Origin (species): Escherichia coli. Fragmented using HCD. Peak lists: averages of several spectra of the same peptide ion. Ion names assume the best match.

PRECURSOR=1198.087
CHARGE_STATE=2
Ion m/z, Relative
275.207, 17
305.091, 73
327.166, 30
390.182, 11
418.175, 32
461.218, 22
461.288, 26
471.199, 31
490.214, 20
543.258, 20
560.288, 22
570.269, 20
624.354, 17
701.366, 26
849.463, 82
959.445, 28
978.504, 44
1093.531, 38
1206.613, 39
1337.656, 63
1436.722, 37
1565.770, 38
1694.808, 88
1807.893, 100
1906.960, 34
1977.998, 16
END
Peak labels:
mz,ion
275.207,y2 +KK
461.288,y3 +W
624.354,y4 +Y
849.463,y6 +PQ
978.504,y7 +E
1093.531,y8 +D
1206.613,y9 +L
1337.656,y10 +M
1436.722,y11 +V
1565.770,y12 +E
1694.808,y13 +E
1807.893,y14 +I
1906.960,y15 +V
1977.998,y16 +A
305.091,b3 +SGC(cam)
418.175,b4 +L
701.366,b7 +AVI
959.445,b9 +EE
471.199,b5-18
570.269,b6-18
390.182,a4
Top candidate: SGC(cam)LAVIEEVMLDEPQYWKK
Posterior probability: 99%
Modified residues: carbamidomethylation on C3
Intensity explained: 88%
Bonds covered: 15 of 19
Source protein: D-tagatose-1,6-bisphosphate aldolase subunit GatZ (gatZ, P0C8J8)
Protein positions: 309-328
Organism: Escherichia coli
Stretches of unproven order: S1-C3, P15-Q16